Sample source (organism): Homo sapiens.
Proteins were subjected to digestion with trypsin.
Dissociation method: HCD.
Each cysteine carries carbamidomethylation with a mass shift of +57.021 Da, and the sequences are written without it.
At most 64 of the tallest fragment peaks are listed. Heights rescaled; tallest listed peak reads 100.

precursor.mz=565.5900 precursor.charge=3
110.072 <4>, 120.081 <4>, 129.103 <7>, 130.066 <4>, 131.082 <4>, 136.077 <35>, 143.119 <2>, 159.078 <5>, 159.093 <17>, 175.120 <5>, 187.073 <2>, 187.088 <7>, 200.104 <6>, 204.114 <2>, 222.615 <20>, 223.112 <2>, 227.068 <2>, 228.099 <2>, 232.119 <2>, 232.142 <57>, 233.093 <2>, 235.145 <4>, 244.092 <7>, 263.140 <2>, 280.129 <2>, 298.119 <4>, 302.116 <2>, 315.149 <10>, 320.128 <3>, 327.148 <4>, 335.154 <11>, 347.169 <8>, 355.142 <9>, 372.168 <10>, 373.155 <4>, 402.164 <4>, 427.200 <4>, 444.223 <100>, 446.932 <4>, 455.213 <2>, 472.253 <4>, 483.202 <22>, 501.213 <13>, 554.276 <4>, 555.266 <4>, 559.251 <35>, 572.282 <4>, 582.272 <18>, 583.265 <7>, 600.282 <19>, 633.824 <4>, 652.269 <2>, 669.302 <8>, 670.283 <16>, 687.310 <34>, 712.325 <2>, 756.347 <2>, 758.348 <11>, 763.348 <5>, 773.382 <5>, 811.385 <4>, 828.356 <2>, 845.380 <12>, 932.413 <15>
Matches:
1. EGWQVYSSAQDPDGR (secure)
Elemental formula: C72H103N21O27 | Precursor error: +8.8 ppm | Explained intensity: 82% | Cleavages seen: 13 of 14 | Neutral mass: 1693.748 Da | Order not shown by the fragments: E1-G2
Assigned peaks:
110.072 <4> <?>, 120.081 <4> <?>, 129.103 <7> <?>, 130.066 <4> <?>, 131.082 <4> <?>, 136.077 <35> <Y immonium>, 143.119 <2> <?>, 159.078 <5> <a2+>, 159.093 <17> <W immonium>, 175.120 <5> <y1+>, 187.073 <2> <b2+>, 187.088 <7> <?>, 200.104 <6> <int. AQ>, 204.114 <2> <?>, 222.615 <20> <y4++>, 223.112 <2> <?>, 227.068 <2> <?>, 228.099 <2> <?>, 232.119 <2> <?>, 232.142 <57> <y2+>, 233.093 <2> <?>, 235.145 <4> <int. VY-CO>, 244.092 <7> <?>, 263.140 <2> <int. VY>, 280.129 <2> <y5++>, 298.119 <4> <?>, 302.116 <2> <?>, 315.149 <10> <int. WQ>, 320.128 <3> <?>, 327.148 <4> <?>, 335.154 <11> <y6-H2O++>, 347.169 <8> <y3+>, 355.142 <9> <b3-H2O+>, 372.168 <10> <int. GWQ>, 373.155 <4> <b3+>, 402.164 <4> <int. SAQD>, 427.200 <4> <y4-NH3+>, 444.223 <100> <y4+>, 446.932 <4> <?>, 455.213 <2> <?>, 472.253 <4> <?>, 483.202 <22> <b4-H2O+>, 501.213 <13> <b4+>, 554.276 <4> <?>, 555.266 <4> <?>, 559.251 <35> <y5+>, 572.282 <4> <?>, 582.272 <18> <b5-H2O+>, 583.265 <7> <?>, 600.282 <19> <b5+>, 633.824 <4> <?>, 652.269 <2> <?>, 669.302 <8> <y6-H2O+>, 670.283 <16> <y6-NH3+>, 687.310 <34> <y6+>, 712.325 <2> <?>, 756.347 <2> <?>, 758.348 <11> <y7+>, 763.348 <5> <b6+>, 773.382 <5> <?>, 811.385 <4> <?>, 828.356 <2> <y8-NH3+>, 845.380 <12> <y8+>, 932.413 <15> <y9+>